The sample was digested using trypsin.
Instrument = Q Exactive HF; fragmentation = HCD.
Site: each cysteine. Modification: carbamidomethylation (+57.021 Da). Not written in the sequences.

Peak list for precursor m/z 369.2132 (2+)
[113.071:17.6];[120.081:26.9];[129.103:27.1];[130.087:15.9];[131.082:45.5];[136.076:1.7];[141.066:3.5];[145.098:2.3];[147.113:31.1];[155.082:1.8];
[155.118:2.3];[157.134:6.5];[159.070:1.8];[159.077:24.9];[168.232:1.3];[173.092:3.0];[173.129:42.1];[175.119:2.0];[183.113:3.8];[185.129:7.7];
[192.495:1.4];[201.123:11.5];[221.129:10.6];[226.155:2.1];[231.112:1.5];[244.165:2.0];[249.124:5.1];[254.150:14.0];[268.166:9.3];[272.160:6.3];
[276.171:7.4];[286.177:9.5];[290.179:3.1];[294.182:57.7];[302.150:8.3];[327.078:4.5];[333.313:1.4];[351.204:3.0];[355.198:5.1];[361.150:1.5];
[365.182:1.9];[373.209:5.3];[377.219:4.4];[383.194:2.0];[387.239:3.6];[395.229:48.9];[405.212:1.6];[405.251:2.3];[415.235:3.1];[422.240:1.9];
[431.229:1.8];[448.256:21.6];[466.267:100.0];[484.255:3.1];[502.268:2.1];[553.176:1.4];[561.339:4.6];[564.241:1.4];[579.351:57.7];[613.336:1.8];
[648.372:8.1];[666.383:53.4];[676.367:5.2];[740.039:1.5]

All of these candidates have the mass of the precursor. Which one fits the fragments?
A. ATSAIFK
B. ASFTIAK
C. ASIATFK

The answer is ASIATFK, option C. b and y ions matched to peaks: 4 for A, 5 for B and 9 for C.

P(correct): 99%
Identified fragments: 120.081 imm(F), 129.103 y(1)-H2O, 130.087 y(1)-NH3, 131.082 a(2), 141.066 b(2)-H2O, 145.098 int. AT-CO, 147.113 y(1), 155.082 int. AT-H2O, 157.134 int. IA-CO, 159.077 b(2), 173.092 int. AT, 173.129 int. SI-CO, 183.113 int. SI-H2O, 185.129 int. IA, 201.123 int. SI, 221.129 int. TF-CO, 231.112 int. TF-H2O, 244.165 a(3), 249.124 int. TF, 254.150 b(3)-H2O, 268.166 int. IAT-H2O, 272.160 b(3), 276.171 y(2)-H2O, 286.177 int. IAT, 290.179 y(5)^2, 294.182 y(2), 373.209 int. SIAT, 377.219 y(3)-H2O, 395.229 y(3), 448.256 y(4)-H2O, 466.267 y(4), 561.339 y(5)-H2O, 579.351 y(5), 648.372 y(6)-H2O, 666.383 y(6)